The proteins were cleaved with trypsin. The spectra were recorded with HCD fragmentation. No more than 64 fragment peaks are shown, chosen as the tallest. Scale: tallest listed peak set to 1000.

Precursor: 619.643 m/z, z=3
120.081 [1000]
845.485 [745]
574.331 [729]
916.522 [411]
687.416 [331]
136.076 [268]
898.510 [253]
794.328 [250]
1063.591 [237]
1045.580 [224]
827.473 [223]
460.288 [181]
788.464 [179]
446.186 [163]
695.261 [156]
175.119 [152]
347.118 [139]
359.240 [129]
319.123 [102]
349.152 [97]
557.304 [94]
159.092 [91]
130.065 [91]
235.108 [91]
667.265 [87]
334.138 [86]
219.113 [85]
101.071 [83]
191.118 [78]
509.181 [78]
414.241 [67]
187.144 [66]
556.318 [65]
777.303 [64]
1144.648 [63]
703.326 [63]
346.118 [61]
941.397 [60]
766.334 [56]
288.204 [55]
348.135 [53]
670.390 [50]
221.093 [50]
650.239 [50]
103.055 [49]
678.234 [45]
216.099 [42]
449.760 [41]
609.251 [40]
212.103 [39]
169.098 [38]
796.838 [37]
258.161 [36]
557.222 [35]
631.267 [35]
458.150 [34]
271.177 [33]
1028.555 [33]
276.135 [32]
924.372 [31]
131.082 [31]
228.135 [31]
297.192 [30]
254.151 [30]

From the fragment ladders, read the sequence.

Precursor: m/z 619.643; charge: 3+; neutral mass: 1855.907 Da.

y ions in order from the C-terminus, measured from water plus a proton (19.018):
y1 175.119: +156.101 = R
y2 288.204: +113.085 = L/I
y3 359.240: +71.036 = A
y4 460.288: +101.048 = T
y5 574.331: +114.043 = N
y6 687.416: +113.085 = L/I
y7 788.464: +101.048 = T
y8 845.485: +57.021 = G
y9 916.522: +71.037 = A
y10 1063.591: +147.069 = F
Delta (MH+ - last y): 793.32 = residues not identified by this step

Here is the b series, read from the N-terminus and starting from a proton (1.007):
b2 221.093: +220.086 = a gap that may be G + Y (this step gives no order)
b3 349.152: +128.059 = Q
b4 509.181: +160.029 = C(+57.02)
b5 695.261: +186.080 = W
b6 794.328: +99.067 = V
b7 941.397: +147.069 = F

That gives <gap 220.086>QC(+57.02)WVFAGTLNTALR; these steps do not settle the rest. Mass does not tell L from I, so L stands for either.

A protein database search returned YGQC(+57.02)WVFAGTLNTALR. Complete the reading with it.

Gap 220.086 -> YG (220.085)
Total: 1855.904 Da calculated, 1855.907 Da from the precursor.

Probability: 0.99
Marked peaks:
101.071 → immonium Q
120.081 → immonium F
136.076 → immonium Y
159.092 → immonium W
175.119 → y1
191.118 → internal FA-CO
216.099 → internal NT
219.113 → internal FA
221.093 → b2
228.135 → internal LN
271.177 → y2-NH3
276.135 → internal FAG
288.204 → y2
319.123 → internal C(+57.02)W-CO
346.118 → internal GQC(+57.02)
347.118 → internal C(+57.02)W
349.152 → b3
359.240 → y3
414.241 → y8-H2O²⁺
446.186 → internal C(+57.02)WV
449.760 → y9-H2O²⁺
460.288 → y4
509.181 → b4
556.318 → y5-H2O
557.304 → y5-NH3
574.331 → y5
667.265 → a5
670.390 → y6-NH3
678.234 → b5-NH3
687.416 → y6
695.261 → b5
766.334 → a6
777.303 → b6-NH3
788.464 → y7
794.328 → b6
827.473 → y8-H2O
845.485 → y8
898.510 → y9-H2O
916.522 → y9
924.372 → b7-NH3
941.397 → b7
1045.580 → y10-H2O
1063.591 → y10
1144.648 → y11-H2O